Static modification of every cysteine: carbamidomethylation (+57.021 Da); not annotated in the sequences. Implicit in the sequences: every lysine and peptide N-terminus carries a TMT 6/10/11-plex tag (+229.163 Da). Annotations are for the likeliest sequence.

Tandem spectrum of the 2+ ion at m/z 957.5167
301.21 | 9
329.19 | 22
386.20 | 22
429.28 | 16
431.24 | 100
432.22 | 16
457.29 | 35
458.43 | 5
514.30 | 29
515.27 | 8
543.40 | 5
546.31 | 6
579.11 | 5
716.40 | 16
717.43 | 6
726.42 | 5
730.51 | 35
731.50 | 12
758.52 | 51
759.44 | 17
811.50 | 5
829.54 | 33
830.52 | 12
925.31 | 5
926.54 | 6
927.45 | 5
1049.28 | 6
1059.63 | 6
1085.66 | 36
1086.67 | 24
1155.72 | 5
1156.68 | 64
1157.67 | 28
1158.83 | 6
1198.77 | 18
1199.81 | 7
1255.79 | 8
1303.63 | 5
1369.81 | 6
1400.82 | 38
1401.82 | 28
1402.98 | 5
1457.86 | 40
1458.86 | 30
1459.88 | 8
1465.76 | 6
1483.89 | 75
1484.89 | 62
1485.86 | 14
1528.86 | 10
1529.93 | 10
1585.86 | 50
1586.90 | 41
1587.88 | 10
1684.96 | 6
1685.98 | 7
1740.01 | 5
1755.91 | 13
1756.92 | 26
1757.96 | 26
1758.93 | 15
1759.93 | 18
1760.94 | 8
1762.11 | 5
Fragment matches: 301.21 is a1, 329.19 is b1, 386.20 is b2, 429.28 is a3, 431.24 is y5, 432.22 is y5 isotope, 457.29 is b3, 458.43 is b3 isotope, 514.30 is b4, 515.27 is b4 isotope, 546.31 is y6, 579.11 is y12^2, 716.40 is y8, 717.43 is y8 isotope, 730.51 is a6, 758.52 is b6, 759.44 is b6 isotope, 811.50 is y9-18, 829.54 is y9, 830.52 is y9 isotope, 1059.63 is y11, 1085.66 is b9, 1086.67 is b9 isotope, 1156.68 is y12, 1157.67 is y12 isotope, 1198.77 is b10, 1199.81 is b10 isotope, 1255.79 is b11, 1303.63 is y13, 1400.82 is y14, 1401.82 is y14 isotope, 1457.86 is y15, 1458.86 is y15 isotope, 1465.76 is b13-18, 1483.89 is b13, 1484.89 is b13 isotope, 1528.86 is y16, 1529.93 is y16 isotope, 1585.86 is y17, 1586.90 is y17 isotope, 1740.01 is b17
Match: VGAGPFPTELGLDAGAGR
Confidence: firm
Mods: only the fixed ones
Formula: C82[13C]4H137N22[15N]O26
Monoisotopic mass: 1913.0210 Da
Precursor mass error: -1.1 ppm
Share of listed intensity explained: 83%
Backbone bonds with an ion: 13 of 17
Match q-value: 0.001

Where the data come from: Sampled organism(s): Pelagomonas calceolata. The proteins underwent trypsin digestion. Note that the data were acquired on LTQ Orbitrap Velos with CID fragmentation. MS2 resolution: low (0.5 m/z tolerance).